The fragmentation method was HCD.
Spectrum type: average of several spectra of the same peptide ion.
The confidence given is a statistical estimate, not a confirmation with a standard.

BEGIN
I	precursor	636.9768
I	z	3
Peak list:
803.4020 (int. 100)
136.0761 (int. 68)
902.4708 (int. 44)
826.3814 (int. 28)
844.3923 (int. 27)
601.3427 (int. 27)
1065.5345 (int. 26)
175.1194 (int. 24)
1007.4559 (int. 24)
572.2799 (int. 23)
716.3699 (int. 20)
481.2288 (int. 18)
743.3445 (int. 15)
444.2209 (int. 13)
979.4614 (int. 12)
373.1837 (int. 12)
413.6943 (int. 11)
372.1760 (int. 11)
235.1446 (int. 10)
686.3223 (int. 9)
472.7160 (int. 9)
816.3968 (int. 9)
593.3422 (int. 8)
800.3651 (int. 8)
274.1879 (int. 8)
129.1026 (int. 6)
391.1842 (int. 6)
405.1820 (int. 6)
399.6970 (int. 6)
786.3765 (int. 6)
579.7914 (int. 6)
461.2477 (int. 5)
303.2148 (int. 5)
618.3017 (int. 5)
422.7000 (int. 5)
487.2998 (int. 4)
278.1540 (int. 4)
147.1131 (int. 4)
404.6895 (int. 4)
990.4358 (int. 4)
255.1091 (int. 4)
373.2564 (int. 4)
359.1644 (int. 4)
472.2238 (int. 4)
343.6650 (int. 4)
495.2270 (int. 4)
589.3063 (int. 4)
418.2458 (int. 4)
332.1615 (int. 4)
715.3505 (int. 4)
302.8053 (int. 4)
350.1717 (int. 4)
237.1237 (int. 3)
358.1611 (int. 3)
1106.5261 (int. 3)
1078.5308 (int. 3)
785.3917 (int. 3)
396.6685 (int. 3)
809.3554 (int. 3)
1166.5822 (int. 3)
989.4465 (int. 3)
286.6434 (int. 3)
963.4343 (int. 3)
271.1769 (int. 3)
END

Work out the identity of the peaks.
m/z 136.08: immonium Y
m/z 175.12: y1
m/z 274.19: y2
m/z 286.64: b5++
m/z 343.67: b6++
m/z 350.17: y6-NH3++
m/z 372.18: b7++
m/z 373.18: b3
m/z 373.26: y3
m/z 413.69: b8-H2O++
m/z 422.70: b8++
m/z 444.22: b4
m/z 487.30: y4
m/z 495.23: b9-H2O++
m/z 572.28: b5
m/z 601.34: y5
m/z 686.32: b6
m/z 715.35: a7
m/z 716.37: y6
m/z 743.34: b7
m/z 785.39: y7-H2O
m/z 786.38: y7-NH3
m/z 803.40: y7
m/z 816.40: a8
m/z 826.38: y15++
m/z 844.39: b8
m/z 902.47: y8
m/z 979.46: a9
m/z 989.45: b9-H2O
m/z 990.44: b9-NH3
m/z 1007.46: b9
m/z 1065.53: y9
m/z 1078.53: a10
m/z 1106.53: b10
m/z 1166.58: y10

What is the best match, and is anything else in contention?
RTDAQNGTYVSDNNVVR, 0.99

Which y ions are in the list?
y1, y2, y3, y4, y5, y6, y7, y8, y9, y10 and y15.

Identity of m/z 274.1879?
The peak at m/z 274.1879 is assigned to y2, which represents the last 2 residues (VR), charge 1+.

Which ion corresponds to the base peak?
The peak at m/z 803.4020 is y7: the last 7 residues (SDNNVVR), charge 1+.

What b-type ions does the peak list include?
b3, b4, b5, b6, b7, b8, b9 and b10.